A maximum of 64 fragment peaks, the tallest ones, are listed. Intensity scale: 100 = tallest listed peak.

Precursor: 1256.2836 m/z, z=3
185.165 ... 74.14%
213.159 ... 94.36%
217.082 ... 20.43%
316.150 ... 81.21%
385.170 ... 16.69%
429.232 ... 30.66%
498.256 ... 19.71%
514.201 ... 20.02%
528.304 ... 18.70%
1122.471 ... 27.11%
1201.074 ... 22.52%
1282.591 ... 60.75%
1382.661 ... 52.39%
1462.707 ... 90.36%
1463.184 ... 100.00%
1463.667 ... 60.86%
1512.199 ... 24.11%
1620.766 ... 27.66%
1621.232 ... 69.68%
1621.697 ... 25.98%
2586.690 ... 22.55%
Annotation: b2 (213.159), y26(2+) (1462.707), int VTD (316.150), a2 (185.165), y10 (1282.591), y25(2+) (1382.661), b4 (429.232), y27(2+) (1512.199), y22(2+) (1201.074), int TD (217.082), b5 (528.304)
Peptide: IVTDVSEVC(+57.02)SIYTTATSLSGSLLSEC(+57.02)SNR(+10.01)PVMNR(+10.01), 0.60
Measured neutral mass: 3765.829 Da

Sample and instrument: The sample analysed here came from Homo sapiens. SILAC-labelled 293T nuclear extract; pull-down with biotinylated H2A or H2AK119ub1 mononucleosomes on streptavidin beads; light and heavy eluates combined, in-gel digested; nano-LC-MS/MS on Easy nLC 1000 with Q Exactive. Sample conditions: strain: HEK293T; material: nuclear extract pull-down; extract: mononucleosome pull-down, in-gel digest; bait: H2AK119ub1 mononucleosome and unmodified H2A mononucleosome mixed. The protease used was trypsin. Fragmentation by HCD; spectra measured on Q Exactive.